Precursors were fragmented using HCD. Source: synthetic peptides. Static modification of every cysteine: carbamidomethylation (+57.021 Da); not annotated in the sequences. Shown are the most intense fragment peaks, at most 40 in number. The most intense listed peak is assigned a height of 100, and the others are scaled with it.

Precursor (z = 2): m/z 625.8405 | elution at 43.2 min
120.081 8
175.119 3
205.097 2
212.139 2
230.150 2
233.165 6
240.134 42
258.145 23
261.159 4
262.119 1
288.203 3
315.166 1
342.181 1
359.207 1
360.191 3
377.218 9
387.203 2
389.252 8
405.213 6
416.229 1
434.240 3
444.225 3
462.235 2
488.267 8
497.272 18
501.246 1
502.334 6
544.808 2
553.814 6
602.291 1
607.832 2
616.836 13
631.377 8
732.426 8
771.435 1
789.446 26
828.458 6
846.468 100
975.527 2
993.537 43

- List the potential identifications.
  1) GSLFGGTEITIR (secure, 99%)

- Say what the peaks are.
  175.12 [y1]; 288.20 [y2]; 389.25 [y3]; 502.33 [y4]; 631.38 [y5]; 732.43 [y6]; 789.45 [y7]; 846.47 [y8]; 993.54 [y9]; 497.27 [y9^2+]; 553.81 [y10^2+]; 258.15 [b3]; 405.21 [b4]; 462.24 [b5]; 771.44 [y7-H2O]; 828.46 [y8-H2O]; 975.53 [y9-H2O]; 488.27 [y9-H2O^2+]; 544.81 [y10-H2O^2+]; 240.13 [b3-H2O]; 387.20 [b4-H2O]; 444.23 [b5-H2O]; 501.25 [b6-H2O]; 602.29 [b7-H2O]; 230.15 [a3]; 377.22 [a4]; 434.24 [a5]; 616.84 [prec-H2O^2+]; 205.10 [FG internal]; 233.17 [LF-CO internal]; 261.16 [LF internal]; 262.12 [FGG internal]; 120.08 [imm(F)]